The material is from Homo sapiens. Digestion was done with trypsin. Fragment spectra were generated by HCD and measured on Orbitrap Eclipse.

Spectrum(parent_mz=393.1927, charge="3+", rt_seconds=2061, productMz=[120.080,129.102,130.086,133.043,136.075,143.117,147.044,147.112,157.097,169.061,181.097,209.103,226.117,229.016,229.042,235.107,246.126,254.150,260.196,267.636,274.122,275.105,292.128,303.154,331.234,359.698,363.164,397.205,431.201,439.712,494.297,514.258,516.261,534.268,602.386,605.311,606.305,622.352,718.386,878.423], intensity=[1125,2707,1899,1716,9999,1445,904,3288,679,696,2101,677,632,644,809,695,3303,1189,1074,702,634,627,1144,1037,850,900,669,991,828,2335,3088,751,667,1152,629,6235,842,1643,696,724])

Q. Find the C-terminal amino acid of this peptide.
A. Lysine, symbol K.

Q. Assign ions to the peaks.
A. {"147.112": "y1 +K", "397.205": "y3 +SY", "534.268": "y4 +H", "267.636": "y4(2+)", "605.311": "y5 +A", "303.154": "y5(2+)", "718.386": "y6 +I", "359.698": "y6(2+)", "878.423": "y7 +C(cam)", "439.712": "y7(2+)", "129.102": "y1-18", "130.086": "y1-17", "516.261": "y4-18", "431.201": "y7-17(2+)", "169.061": "b2-18", "209.103": "AH internal", "246.126": "IC(cam)-28 internal", "274.122": "IC(cam) internal", "133.043": "C(cam) immonium", "136.075": "Y immonium"}

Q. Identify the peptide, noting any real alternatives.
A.
#1 EGIC(cam)IAHSYK	99%

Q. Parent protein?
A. Metabotropic glutamate receptor 5 (GRM5, P41594), residues 238 to 247.

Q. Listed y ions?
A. y1, y3, y4, y5, y6 and y7.